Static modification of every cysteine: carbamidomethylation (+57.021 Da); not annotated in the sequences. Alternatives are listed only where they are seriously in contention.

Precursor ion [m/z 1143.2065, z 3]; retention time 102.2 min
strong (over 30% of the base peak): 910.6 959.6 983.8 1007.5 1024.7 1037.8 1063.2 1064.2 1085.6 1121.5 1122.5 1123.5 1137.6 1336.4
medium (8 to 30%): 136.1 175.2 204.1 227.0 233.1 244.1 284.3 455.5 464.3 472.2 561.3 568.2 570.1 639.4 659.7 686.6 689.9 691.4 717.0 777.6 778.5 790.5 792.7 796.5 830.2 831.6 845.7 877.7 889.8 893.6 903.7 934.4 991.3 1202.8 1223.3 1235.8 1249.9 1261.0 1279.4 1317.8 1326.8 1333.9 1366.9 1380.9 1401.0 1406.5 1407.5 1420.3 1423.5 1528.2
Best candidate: LFDEYQIDYIIHGDDPCVLPDGTDAYALAK, highly likely, 90%
Molecular formula: C155H227N35O51S | Calculated monoisotopic mass: 3426.5966 Da | Mass error: +0.3 ppm | Share of listed intensity explained: 27% | Backbone bonds with an ion: 5 of 29 | Protein's organism: Arabidopsis thaliana | Stretches of unproven order: L1-Y5, I7-C17, V18-L19, D21-K30
Peak annotations:
1024.7: y10
561.3: y11^2
1333.9: y13
1380.9: y25^2
796.5: b6
778.5: b6-18
1423.5: b25-18^2
233.1: a2
455.5: y9^2 or b7^2
910.6: b15-18^2 or y17^2
1121.5: y21^2 or y11
1202.8: y22^2 or b20^2
1137.6: prec-18^3
136.1: imm. Y

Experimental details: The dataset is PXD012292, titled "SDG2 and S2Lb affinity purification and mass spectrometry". The sample analysed here came from Arabidopsis thaliana. Recorded for this sample: material: seedlings; time: 10 days old. Proteins were subjected to digestion with trypsin. Acquisition instrument: Orbitrap Fusion. Fragment masses are of low resolution, good to about 0.5 m/z.